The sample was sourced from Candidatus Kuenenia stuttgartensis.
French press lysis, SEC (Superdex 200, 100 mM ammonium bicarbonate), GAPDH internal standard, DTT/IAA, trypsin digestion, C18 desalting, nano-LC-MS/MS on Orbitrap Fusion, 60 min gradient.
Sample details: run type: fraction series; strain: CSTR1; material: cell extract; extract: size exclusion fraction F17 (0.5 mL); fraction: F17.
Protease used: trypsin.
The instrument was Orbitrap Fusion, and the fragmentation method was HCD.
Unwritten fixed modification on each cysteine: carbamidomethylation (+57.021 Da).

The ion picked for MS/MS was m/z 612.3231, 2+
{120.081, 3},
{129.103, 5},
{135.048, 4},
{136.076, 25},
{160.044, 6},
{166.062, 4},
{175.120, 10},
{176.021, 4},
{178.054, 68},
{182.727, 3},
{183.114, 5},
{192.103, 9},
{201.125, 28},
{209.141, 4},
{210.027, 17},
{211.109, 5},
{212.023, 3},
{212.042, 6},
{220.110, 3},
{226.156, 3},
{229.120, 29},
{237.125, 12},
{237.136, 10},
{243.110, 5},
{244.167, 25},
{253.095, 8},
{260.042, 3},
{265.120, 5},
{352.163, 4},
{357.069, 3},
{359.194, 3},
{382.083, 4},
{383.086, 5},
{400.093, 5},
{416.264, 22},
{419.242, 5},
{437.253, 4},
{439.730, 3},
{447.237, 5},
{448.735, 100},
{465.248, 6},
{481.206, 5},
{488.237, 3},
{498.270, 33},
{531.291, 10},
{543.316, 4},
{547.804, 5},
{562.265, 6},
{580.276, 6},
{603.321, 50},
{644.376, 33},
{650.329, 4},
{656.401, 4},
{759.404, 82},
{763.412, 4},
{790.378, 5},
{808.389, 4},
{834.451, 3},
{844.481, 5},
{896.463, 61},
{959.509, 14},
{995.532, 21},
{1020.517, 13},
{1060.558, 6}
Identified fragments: 175.120 y1 +R | 416.264 y3 +QL | 531.291 y4 +D | 644.376 y5 +L | 759.404 y6 +D | 896.463 y7 +H | 448.735 y7++ | 995.532 y8 +V | 498.270 y8++ | 547.804 y9++ +V | 229.120 b2 +EV | 465.248 b4 +VH | 580.276 b5 +D | 808.389 b7 +LD | 439.730 y7-H2O++ | 211.109 b2-H2O | 447.237 b4-H2O | 562.265 b5-H2O | 790.378 b7-H2O | 201.125 a2 | 437.253 a4 | 603.321 parent-H2O++ | 209.141 int. VH-CO | 237.136 int. VH | 253.095 int. HD | 352.163 int. VHD | 481.206 int. HDLD
Match: EVVHDLDQLR [99%]
Modifications: none
Molecular formula: C52H86N16O18
Calculated monoisotopic mass: 1222.6306 Da
Error: +0.9 ppm
Bond coverage: 8 of 9
Organism: Kuenenia stuttgartiensis
Precursor neutral mass: 1222.632 Da
Termini: one end was not made by the enzyme
Residues whose order the peaks leave open: Q8-L9